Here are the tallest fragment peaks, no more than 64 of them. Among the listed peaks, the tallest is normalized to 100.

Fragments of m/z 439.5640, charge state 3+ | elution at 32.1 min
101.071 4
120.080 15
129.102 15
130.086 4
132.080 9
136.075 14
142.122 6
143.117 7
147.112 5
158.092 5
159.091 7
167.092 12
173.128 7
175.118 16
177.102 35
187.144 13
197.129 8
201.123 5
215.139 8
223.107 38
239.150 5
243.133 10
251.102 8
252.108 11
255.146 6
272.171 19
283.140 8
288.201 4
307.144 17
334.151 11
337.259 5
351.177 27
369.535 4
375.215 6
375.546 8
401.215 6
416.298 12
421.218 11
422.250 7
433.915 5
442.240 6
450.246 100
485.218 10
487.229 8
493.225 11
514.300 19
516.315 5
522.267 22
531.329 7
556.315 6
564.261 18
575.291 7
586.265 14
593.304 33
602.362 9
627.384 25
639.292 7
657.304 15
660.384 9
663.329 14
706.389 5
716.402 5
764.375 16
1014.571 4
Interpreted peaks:
ion	m/z
y(1) +R	175.118
y(3) +YM[+15.9949]	485.218
y(4) +T	586.265
y(5) +A	657.304
b(2) +[+57.0215]-HG	252.108
b(3) +V	351.177
b(4) +V	450.246
b(6) +PL	660.384
y(1)-NH3	158.092
y(3)-CH4SO	421.218
y(4)-CH4SO	522.267
y(5)-CH4SO	593.304
y(5)-H2O	639.292
y(6)-CH4SO	706.389
a(1)	167.092
a(4)	422.250
Imm-Y	136.075
Sequences that fit:
#1 [+57.0215]-HGVVPLATYM[+15.9949]R: about even
#2 H[+57.0215]GVVPLATYM[+15.9949]R: less likely
These differ only in where the modification sits.

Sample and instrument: Taxon: Mus musculus. Recorded for this sample: material: keratinocytes; genotype: Cre-inducible TurboID-MAP3K1 transgenic. Digestion protease: trypsin. For these measurements the instrument was Orbitrap Eclipse and fragmentation was done by HCD.